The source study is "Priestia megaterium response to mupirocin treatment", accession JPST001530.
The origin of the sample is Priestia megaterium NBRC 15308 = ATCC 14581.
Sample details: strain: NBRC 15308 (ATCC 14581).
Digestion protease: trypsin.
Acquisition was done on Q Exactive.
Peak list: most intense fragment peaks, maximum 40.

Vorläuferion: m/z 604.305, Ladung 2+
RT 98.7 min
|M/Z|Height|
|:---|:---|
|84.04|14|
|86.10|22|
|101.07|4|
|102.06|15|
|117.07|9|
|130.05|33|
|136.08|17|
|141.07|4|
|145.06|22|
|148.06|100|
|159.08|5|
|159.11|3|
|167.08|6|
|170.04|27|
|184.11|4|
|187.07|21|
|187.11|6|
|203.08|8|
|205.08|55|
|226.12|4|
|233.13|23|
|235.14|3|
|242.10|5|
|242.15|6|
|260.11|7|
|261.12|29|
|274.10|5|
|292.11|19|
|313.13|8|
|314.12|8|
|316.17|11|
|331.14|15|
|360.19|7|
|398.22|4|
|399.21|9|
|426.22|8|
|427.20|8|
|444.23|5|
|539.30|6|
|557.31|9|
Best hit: QMALLPYVSGE
Reliability: firm, 99%
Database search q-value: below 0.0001
Protein: Small ribosomal subunit protein bS18 (rpsR, A0A0B6AM06)
Position in protein: 69-79
Protein's organism: Priestia megaterium
Order not fixed by the main ion series: Q1-M2, P6-V8
Ion assignments:
* 148.06 = y1 +E
* 205.08 = y2 +G
* 292.11 = y3 +S
* 260.11 = b2 +QM
* 331.14 = b3 +A
* 444.23 = b4 +L
* 557.31 = b5 +L
* 130.05 = y1-H2O
* 187.07 = y2-H2O
* 274.10 = y3-H2O
* 242.10 = b2-H2O
* 313.13 = b3-H2O
* 314.12 = b3-NH3
* 426.22 = b4-H2O
* 427.20 = b4-NH3
* 539.30 = b5-H2O
* 101.07 = a1
* 117.07 = int SG-CO
* 145.06 = int SG
* 159.11 = int VS-CO
* 187.11 = int VS
* 203.08 = int MA
* 233.13 = int PY-CO
* 261.12 = int PY
* 316.17 = int MAL
* 360.19 = int PYV
* 84.04 = E-H2O immonium
* 86.10 = L/I immonium
* 102.06 = E immonium
* 136.08 = Y immonium